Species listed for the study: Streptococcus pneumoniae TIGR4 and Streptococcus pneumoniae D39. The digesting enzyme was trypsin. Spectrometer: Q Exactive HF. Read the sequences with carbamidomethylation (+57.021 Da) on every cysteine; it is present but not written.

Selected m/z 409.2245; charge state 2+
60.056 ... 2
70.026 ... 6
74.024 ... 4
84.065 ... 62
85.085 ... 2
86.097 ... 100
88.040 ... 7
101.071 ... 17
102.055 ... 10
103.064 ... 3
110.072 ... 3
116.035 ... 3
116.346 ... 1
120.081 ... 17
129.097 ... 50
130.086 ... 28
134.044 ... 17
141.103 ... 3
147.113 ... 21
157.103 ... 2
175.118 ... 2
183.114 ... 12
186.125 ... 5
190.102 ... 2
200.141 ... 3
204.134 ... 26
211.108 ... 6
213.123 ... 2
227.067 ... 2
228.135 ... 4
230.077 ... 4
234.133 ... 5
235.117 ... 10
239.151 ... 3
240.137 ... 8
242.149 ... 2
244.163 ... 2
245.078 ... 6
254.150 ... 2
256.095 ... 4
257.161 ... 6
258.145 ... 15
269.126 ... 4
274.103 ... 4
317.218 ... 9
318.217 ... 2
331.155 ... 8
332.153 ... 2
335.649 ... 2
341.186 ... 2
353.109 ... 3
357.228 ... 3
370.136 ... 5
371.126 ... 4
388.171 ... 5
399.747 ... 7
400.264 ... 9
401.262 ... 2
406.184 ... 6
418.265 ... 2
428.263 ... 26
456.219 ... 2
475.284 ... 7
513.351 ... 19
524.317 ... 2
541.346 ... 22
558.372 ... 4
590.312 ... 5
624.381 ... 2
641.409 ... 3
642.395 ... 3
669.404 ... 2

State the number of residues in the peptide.
8 amino acid residues.

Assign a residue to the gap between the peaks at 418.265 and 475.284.
The peaks are 57.019 apart, matching glycine (G) with residue mass 57.021.

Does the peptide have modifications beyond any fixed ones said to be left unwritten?
None.

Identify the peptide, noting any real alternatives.
LNDGTIGK 0.99

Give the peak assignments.
86.097 (immonium L/I), 88.040 (immonium D), 130.086 (y1-NH3+), 147.113 (y1+), 186.125 (y2-H2O+), 200.141 (a2+), 204.134 (y2+), 211.108 (b2-NH3+), 228.135 (b2+), 274.103 (DGT internal), 317.218 (y3+), 418.265 (y4+), 475.284 (y5+), 590.312 (y6+)

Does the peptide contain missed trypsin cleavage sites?
None.